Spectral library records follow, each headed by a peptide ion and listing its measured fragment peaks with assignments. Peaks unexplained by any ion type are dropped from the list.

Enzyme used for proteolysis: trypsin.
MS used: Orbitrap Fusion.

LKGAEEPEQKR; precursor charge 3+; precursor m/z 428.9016
[129.065,1486] [int(GA)]; [175.118,1871] [y1]; [199.108,301] [int(EP-28)]; [216.139,314] [y3^2]; [227.102,611] [int(EP)]
[241.081,537] [int(EE-18)]; [242.185,792] [b2]; [258.106,1427] [int(EQ)]; [259.091,925] [int(EE)]; [303.213,911] [y2]
[329.188,7205] [y5^2]; [384.703,2326] [y6-18^2]; [387.151,867] [int(GAEE)]; [391.206,1472] [y10^3]; [393.710,871] [y6^2]
[431.271,2242] [y3]; [449.223,1149] [y7-18^2]; [458.229,1155] [y7^2]; [482.734,330] [b9-18^2]; [483.227,344] [b9-17^2]
[493.747,853] [y8^2]; [499.290,474] [b5]; [513.251,336] [y9-18^2]; [522.259,8409] [y9^2]; [560.314,1575] [y4]
[577.787,503] [y10-17^2]; [586.306,4110] [y10^2]; [628.330,537] [b6]; [657.367,10000] [y5]; [768.395,511] [y6-18]
[786.406,1633] [y6]; [915.461,499] [y7]; [986.490,368] [y8]; [1043.515,583] [y9]
Estimated probability: 99%

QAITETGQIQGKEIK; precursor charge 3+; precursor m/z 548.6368
[147.113,1764] [y1]; [172.108,1142] [a2]; [182.092,1211] [b2-18]; [183.076,509] [b2-17]; [186.088,424] [int(GQ)]
[187.144,645] [int(IT-28)]; [197.129,368] [int(IT-18)]; [200.103,1149] [b2]; [203.102,892] [int(TE-28)]; [213.087,482] [int(TE-18)]
[215.139,746] [int(IT)]; [231.097,1302] [int(TE)]; [260.197,2866] [y2]; [287.135,694] [int(TGQ)]; [295.177,596] [b3-18]
[296.162,640] [b3-17]; [313.186,721] [b3]; [332.145,293] [int(TET)]; [371.229,340] [y3-18]; [389.240,413] [y3]
[396.224,375] [b4-18]; [397.208,1241] [b4-17]; [408.253,583] [y7^2]; [444.579,435] [y12^3]; [463.771,584] [y8-17^2]
[500.793,1760] [y9^2]; [525.270,883] [b5-18]; [542.634,9971] [precursor-18^3]; [551.316,5923] [y10^2]; [574.355,3115] [y5]
[606.833,1584] [y11-18^2]; [615.839,3877] [y11^2]; [626.313,768] [b6-18]; [666.362,10000] [y12^2]; [683.333,726] [b7-18]
[683.851,1589] [b13-18^2]; [685.386,1705] [y6-17]; [702.413,2673] [y6]; [722.903,3552] [y13^2]; [740.394,485] [b14-18^2]
[758.418,795] [y14^2]; [811.393,2925] [b8-18]; [815.497,2527] [y7]; [924.476,657] [b9-18]; [1000.576,1324] [y9]
[1101.620,1113] [y10]; [1230.660,312] [y11]
Estimated probability: 99%

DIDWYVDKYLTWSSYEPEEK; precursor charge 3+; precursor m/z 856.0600
[159.091,7500] [immonium W]; [201.123,6431] [a2]; [227.104,706] [int(EP)]; [229.118,2458] [b2]; [260.139,848] [int(TW-28)]
[274.118,1649] [int(WS)]; [276.156,1315] [y2]; [288.135,1125] [int(TW)]; [302.114,1266] [int(DW)]; [344.144,2120] [b3]
[356.145,972] [int(EPE)]; [502.250,10000] [y4]; [530.227,1146] [b4]; [613.285,880] [y5-18]; [631.292,991] [y5]
[693.293,1852] [b5]; [792.363,1549] [b6]; [794.357,3745] [y6]; [821.403,905] [y13-18^2]; [881.391,4712] [y7]
[937.457,820] [y15^2]; [968.421,7026] [y8]; [1154.506,2566] [y9]; [1198.540,2302] [b9]; [1255.548,3022] [y10]
[1311.630,1151] [b10]; [1368.632,1016] [y11]; [1394.663,989] [b11-18]; [1395.670,1154] [b11-18 iso1]; [1412.665,1132] [b11]
Estimated probability: 99%

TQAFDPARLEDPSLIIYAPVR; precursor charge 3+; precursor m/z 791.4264
[175.118,584] [y1]; [185.092,388] [int(PS)]; [197.128,379] [int(PV)]; [199.180,1136] [int(LI-28)]; [202.117,342] [a2]
[212.102,483] [b2-18]; [227.174,1366] [int(LI)]; [230.112,6191] [b2]; [277.153,313] [int(IY)]; [280.164,319] [int(PSL-18)]
[283.138,362] [b3-18]; [298.174,460] [int(PSL)]; [301.149,3020] [b3]; [354.212,746] [y3-17]; [371.239,1372] [y3]
[411.262,356] [int(PSLI)]; [442.276,2389] [y4]; [448.220,393] [b4]; [524.341,336] [int(PSLII)]; [563.245,797] [b5]
[564.841,543] [y10^2]; [567.323,547] [int(PARLE)]; [605.340,8659] [y5]; [622.799,671] [b11^2]; [682.350,3096] [int(PARLED)]
[705.837,1843] [b13-18^2]; [714.841,1339] [b13^2]; [718.423,8824] [y6]; [762.378,1927] [b14-18^2]; [771.384,1405] [b14^2]
[785.417,655] [precursor-18^3]; [827.926,747] [b15^2]; [831.505,4473] [y7]; [905.513,9902] [y16^2]; [963.028,2150] [y17^2]
[1031.628,549] [y9]; [1036.560,3513] [y18^2]; [1063.063,308] [y19-18^2]; [1063.573,748] [y19-17^2]; [1072.079,10000] [y19^2]
[1127.594,461] [y20-17^2]; [1128.674,4966] [y10]; [1226.585,358] [b11-18]; [1243.708,614] [y11]; [1244.595,3035] [b11]
[1410.660,489] [b13-18]; [1428.673,596] [b13]; [1541.762,639] [b14]
Estimated probability: 99%

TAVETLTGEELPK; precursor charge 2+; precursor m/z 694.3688
[129.102,1127] [y1-18]; [130.086,305] [y1-17]; [143.117,466] [int(AV-28)]; [145.097,4167] [a2]; [147.112,663] [y1]
[171.113,372] [int(AV)]; [173.092,8735] [b2]; [187.144,654] [int(TL-28)]; [201.123,1134] [int(VE-28)]; [213.087,485] [int(ET-18)]
[215.139,659] [int(TL)]; [226.155,997] [y2-18]; [227.139,1803] [y2-17]; [229.118,3032] [int(VE)]; [231.098,309] [int(ET)]
[244.165,7500] [y2]; [254.149,378] [b3-18]; [272.160,3479] [b3]; [300.156,257] [int(AVE)]; [312.155,702] [int(VET-18)]
[316.114,398] [int(GEE)]; [330.167,883] [int(VET)]; [357.250,1375] [y3]; [373.208,1118] [a4]; [383.193,629] [b4-18]
[401.203,1995] [b4]; [417.161,590] [int(TGEE)]; [429.198,332] [int(GEEL)]; [468.281,680] [y4-18]; [469.268,247] [y4-17]
[484.240,1528] [b5-18]; [485.261,946] [y9-18^2]; [486.292,1298] [y4]; [502.252,1146] [b5]; [549.792,371] [y10-18^2]
[597.325,1298] [b6-18]; [599.321,1942] [y11-18^2]; [615.335,1376] [b6]; [635.337,311] [y12-17^2]; [654.350,263] [y6-18]
[672.356,6060] [y6]; [685.366,970] [precursor-18^2]; [698.373,497] [b7-18]; [716.382,649] [b7]; [755.391,484] [b8-18]
[756.384,243] [y7-17]; [773.404,10000] [b8]; [868.469,301] [y8-18]; [886.487,5430] [y8]; [969.526,709] [y9-18]
[987.535,9067] [y9]; [1098.565,1741] [y10-18]; [1116.575,7529] [y10]; [1197.631,262] [y11-18]; [1215.645,2391] [y11]
Estimated probability: 99%

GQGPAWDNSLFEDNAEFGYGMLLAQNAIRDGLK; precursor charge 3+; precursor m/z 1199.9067
[159.092,738] [immonium W]; [169.097,724] [int(PA)]; [186.086,1022] [b2]; [226.118,887] [int(GPA)]; [243.105,717] [b3]
[317.218,3722] [y3]; [323.135,759] [b4-17]; [394.172,1801] [b5-17]; [411.201,942] [b5]; [412.197,1485] [int(GPAW)]
[470.201,1351] [int(PAWD)]; [543.305,1851] [y10^2]; [569.281,1572] [a6]; [579.270,1815] [b6-18]; [580.256,3224] [b6-17]
[588.345,2256] [y5]; [597.278,2626] [b6]; [599.847,2255] [y11^2]; [656.388,1319] [y12^2]; [695.280,930] [b7-17]
[712.305,1104] [b7]; [750.425,2280] [y14^2]; [860.463,3284] [y16^2]; [886.505,2277] [y8]; [933.995,2352] [y17^2]
[998.518,1927] [y18^2]; [1014.566,1880] [y9]; [1085.603,3810] [y10]; [1091.058,4070] [y20^2]; [1119.206,2691] [y30^3]
[1119.540,6772] [y30^3 iso1]; [1138.215,4554] [y31^3]; [1148.572,4840] [y21^2]; [1194.232,3267] [precursor-17^3]; [1204.584,948] [y22-17^2]
[1213.090,5044] [y22^2]; [1286.628,9407] [y23^2]; [1311.773,951] [y12]; [1343.172,4441] [y24^2]; [1386.689,3814] [y25^2]
[1443.709,6551] [y26^2]; [1492.707,1948] [y27-17^2]; [1499.849,1242] [y14]; [1501.220,10000] [y27^2]; [1594.256,4035] [y28^2]
[1629.779,1095] [y29^2]
Estimated probability: 99%